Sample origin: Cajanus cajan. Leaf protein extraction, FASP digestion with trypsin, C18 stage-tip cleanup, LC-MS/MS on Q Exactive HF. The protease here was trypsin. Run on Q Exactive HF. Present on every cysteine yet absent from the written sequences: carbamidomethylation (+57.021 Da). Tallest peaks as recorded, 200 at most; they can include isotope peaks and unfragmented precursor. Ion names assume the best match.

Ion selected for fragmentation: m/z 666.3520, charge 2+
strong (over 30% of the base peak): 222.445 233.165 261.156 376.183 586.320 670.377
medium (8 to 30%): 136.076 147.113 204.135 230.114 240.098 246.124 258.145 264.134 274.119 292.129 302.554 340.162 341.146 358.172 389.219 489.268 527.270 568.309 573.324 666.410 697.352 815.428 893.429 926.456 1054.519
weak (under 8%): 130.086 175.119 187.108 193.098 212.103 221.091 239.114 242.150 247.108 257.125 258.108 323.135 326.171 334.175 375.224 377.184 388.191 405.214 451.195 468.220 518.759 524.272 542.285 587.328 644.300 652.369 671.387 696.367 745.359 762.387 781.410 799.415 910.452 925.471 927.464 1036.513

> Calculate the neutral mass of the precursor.
First m/z − 1.00728, then × 2: 1330.689 Da.

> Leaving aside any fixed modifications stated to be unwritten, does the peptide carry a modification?
Yes (deamidation on N9).

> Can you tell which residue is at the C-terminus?
Lysine, K.

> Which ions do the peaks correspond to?
mz,ion
147.11,y1
204.14,y2
376.18,y4
489.27,y5
586.32,y6
815.43,y8
389.22,b3
130.09,y1-NH3
187.11,y2-NH3
358.17,y4-H2O
697.35,y7-NH3
925.47,y9-H2O
926.46,y9-NH3
527.27,y10-H2O++
1054.52,b9-NH3
233.17,a2
212.10,QT-H2O internal
230.11,QT internal
242.15,LQ internal
257.13,QQ internal
326.17,PLN(+0.98) internal
377.18,y4 isotope
587.33,y6 isotope
927.46,y9-NH3 isotope

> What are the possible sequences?
FLQQTQPLN(+0.98)GGK - 0.98

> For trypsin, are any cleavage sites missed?
None present.

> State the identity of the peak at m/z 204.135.
The identity of the m/z 204.135 peak is y2: the last 2 residues (GK), charge 1+.